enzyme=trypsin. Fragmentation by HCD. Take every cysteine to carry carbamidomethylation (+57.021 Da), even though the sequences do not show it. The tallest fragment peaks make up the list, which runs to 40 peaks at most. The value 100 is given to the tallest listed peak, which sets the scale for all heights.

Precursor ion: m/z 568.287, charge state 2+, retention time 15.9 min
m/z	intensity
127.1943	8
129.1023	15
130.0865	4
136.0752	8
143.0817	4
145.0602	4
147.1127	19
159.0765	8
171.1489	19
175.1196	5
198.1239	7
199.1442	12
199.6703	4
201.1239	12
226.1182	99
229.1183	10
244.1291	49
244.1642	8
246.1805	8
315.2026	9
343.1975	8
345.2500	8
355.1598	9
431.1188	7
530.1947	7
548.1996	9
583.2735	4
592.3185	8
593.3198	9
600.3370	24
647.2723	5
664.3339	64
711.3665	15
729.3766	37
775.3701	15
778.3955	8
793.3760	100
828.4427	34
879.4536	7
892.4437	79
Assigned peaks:
ion	m/z
y1 +K	147.1127
y2 +V	246.1805
y3 +V	345.2500
y6 +GM[Oxidation]D	664.3339
y7 +E	793.3760
y8 +V	892.4437
b2 +GS	145.0602
b3 +V	244.1291
b4 +V	343.1975
y1-H2O	129.1023
y1-NH3	130.0865
y6-CH4SO	600.3370
y7-CH4SO	729.3766
y7-H2O	775.3701
y8-CH4SO	828.4427
b3-H2O	226.1182
a4	315.2026
internal VV-CO	171.1489
internal VV	199.1442
internal VE-CO	201.1239
internal VE	229.1183
Top candidate: GSVVEGM[Oxidation]DVVK
Probability correct: 99%
Other candidates: n/a
Theoretical neutral mass: 1134.5591 Da
Share of listed intensity explained: 82%
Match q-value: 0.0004
Precursor neutral mass: 1134.559 Da
Order not fixed by the main ion series: G1-S2, G6-D8